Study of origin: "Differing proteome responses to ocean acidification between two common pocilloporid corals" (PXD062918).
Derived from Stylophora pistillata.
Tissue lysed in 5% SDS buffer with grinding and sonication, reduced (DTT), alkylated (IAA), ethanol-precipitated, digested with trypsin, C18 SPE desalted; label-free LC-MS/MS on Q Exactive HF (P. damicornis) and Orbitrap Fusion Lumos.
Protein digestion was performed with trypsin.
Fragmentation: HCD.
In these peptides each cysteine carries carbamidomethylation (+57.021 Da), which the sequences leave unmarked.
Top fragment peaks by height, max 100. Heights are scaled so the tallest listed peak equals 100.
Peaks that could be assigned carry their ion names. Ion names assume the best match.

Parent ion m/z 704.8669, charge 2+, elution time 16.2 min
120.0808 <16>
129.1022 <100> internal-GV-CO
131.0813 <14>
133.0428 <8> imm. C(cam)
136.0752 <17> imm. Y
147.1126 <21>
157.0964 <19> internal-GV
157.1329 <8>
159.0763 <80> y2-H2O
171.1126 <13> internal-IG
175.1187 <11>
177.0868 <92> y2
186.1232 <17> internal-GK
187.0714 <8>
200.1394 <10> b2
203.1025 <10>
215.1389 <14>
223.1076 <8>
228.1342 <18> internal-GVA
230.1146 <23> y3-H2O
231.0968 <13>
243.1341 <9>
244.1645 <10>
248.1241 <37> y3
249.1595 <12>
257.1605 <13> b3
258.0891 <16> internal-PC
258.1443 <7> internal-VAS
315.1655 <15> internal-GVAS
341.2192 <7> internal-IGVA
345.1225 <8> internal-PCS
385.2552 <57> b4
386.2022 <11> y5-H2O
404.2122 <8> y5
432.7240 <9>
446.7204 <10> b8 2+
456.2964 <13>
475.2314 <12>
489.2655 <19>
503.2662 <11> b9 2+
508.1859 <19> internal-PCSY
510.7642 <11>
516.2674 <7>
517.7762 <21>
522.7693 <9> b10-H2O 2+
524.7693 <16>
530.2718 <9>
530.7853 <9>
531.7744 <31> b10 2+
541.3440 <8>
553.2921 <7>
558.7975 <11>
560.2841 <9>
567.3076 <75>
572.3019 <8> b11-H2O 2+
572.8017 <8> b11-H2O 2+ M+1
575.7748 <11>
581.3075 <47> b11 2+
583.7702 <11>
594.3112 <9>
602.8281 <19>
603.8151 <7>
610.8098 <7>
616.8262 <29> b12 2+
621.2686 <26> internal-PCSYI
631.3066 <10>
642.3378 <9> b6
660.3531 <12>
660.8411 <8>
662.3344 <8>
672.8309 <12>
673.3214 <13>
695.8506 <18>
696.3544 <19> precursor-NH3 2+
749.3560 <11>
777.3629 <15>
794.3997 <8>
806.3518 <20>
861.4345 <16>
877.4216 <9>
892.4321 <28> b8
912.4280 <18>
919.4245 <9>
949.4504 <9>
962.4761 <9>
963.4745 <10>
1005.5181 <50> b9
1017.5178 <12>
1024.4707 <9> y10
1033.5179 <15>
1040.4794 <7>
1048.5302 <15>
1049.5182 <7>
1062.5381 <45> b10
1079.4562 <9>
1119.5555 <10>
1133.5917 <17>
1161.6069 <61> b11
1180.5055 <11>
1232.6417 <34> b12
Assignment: KAGKPCSYIGVASA, 99%
Mods: only the fixed ones | Theoretical neutral mass: 1407.7180 Da | Precursor error: +0.9 ppm | Bonds covered: 9 of 13 | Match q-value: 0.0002 | Protein match: Copper transport protein ATOX1 (ATOX1, A0A2B4S164) | Location: 59-72 | Residues the ladder does not order: K1-A2, P5-C6, S7-Y8, S13-A14